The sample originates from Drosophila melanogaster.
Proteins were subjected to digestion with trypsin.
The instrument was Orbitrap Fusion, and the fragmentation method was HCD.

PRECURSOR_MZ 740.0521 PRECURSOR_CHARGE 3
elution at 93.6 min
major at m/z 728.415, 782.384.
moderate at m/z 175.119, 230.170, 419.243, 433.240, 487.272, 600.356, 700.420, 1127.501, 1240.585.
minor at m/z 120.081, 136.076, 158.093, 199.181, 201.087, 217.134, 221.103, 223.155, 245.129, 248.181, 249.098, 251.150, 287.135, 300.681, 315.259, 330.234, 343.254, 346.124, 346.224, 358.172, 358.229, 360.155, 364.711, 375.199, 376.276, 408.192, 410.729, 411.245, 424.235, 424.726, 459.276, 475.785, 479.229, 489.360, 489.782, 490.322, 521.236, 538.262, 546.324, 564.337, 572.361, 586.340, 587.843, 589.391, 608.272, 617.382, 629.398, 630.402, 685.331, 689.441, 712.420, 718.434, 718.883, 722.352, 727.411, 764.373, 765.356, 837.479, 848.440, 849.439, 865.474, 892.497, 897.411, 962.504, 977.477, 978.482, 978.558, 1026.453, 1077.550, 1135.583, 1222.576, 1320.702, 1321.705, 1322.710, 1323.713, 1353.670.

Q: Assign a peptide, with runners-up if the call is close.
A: (tmt)-QELQHLLTEDPFYAER, probability 0.99

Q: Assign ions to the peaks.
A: y1+ = 175.119, y3+ = 375.199, y4+ = 538.262, y5+ = 685.331, y6+ = 782.384, y7+ = 897.411, y8+ = 1026.453, y9+ = 1127.501, y10+ = 1240.585, y11+ = 1353.670, b1+ = 358.229, b2+ = 487.272, b3+ = 600.356, b4+ = 728.415, b5+ = 865.474, b5++ = 433.240, b6+ = 978.558, b6++ = 489.782, b7++ = 546.324, b10++ = 718.883, y1-NH3+ = 158.093, y2-NH3+ = 287.135, y3-NH3+ = 358.172, y4-NH3+ = 521.236, y6-H2O+ = 764.373, y6-NH3+ = 765.356, y10-H2O+ = 1222.576, b5-NH3+ = 848.440, b5-H2O++ = 424.235, b5-NH3++ = 424.726, b8-H2O++ = 587.843, a1+ = 330.234, a2+ = 459.276, a3+ = 572.361, a4+ = 700.420, a5+ = 837.479, internal AE = 201.087, internal PF-CO = 217.134, internal HL-CO = 223.155, internal PF = 245.129, internal HL = 251.150, internal TED = 346.124, internal DPF = 360.155, internal PFY = 408.192, internal PFYA = 479.229, internal PFYAE = 608.272, imm F = 120.081, imm Y = 136.076, tag ion = 230.170

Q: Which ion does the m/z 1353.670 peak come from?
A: m/z 1353.670 = y11+; the last 11 residues (LLTEDPFYAER), charge 1+.